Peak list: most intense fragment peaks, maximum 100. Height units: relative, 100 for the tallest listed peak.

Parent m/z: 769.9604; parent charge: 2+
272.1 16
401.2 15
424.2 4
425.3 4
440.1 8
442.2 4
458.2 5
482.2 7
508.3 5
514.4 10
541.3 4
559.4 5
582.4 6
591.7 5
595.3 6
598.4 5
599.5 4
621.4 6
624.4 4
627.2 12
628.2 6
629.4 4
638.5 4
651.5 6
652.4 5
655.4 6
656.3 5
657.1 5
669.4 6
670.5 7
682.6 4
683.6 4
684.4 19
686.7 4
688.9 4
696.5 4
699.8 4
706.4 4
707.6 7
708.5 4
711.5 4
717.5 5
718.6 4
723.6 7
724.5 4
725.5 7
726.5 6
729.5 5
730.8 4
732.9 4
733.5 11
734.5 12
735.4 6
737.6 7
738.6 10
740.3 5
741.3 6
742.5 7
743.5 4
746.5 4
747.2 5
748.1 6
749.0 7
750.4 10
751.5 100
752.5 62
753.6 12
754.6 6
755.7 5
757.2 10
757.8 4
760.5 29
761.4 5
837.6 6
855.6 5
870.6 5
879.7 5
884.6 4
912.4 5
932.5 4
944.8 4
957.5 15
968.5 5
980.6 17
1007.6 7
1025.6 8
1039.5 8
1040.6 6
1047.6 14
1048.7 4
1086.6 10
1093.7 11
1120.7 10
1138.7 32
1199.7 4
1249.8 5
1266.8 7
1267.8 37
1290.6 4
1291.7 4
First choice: LLLLESVSGLLQ(deam)PR
Reliability: 99%
Other possibilities: none
Modified residues: deamidation on Q12 | Calculated monoisotopic mass: 1537.9079 Da | Mass error: -1.1 ppm | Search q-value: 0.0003 | Organism: Homo sapiens | Neutral mass: 1537.906 Da | Order not shown by the fragments: V7-S8, P13-R14
Ion assignments: 272.1 -> y2; 401.2 -> y3; 514.4 -> y4; 582.4 -> b5; 627.2 -> y5; 628.2 -> y5 isotope; 651.5 -> b6-H2O; 669.4 -> b6; 684.4 -> y6; 750.4 -> b7-H2O; 837.6 -> b8-H2O; 855.6 -> b8; 870.6 -> y8; 957.5 -> y9; 1007.6 -> b10-H2O; 1025.6 -> b10; 1086.6 -> y10; 1120.7 -> b11-H2O; 1138.7 -> b11; 1199.7 -> y11; 1249.8 -> b12-H2O; 1267.8 -> b12

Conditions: The sample was taken from Homo sapiens. Sample details: strain: HEK293T; material: cells; treatment: bait: MALAT1-targeting guide RNA; method: CARPID proximity labelling, LC-MS/MS. Enzyme used for proteolysis: trypsin. Fragment m/z values are accurate only to about 0.5.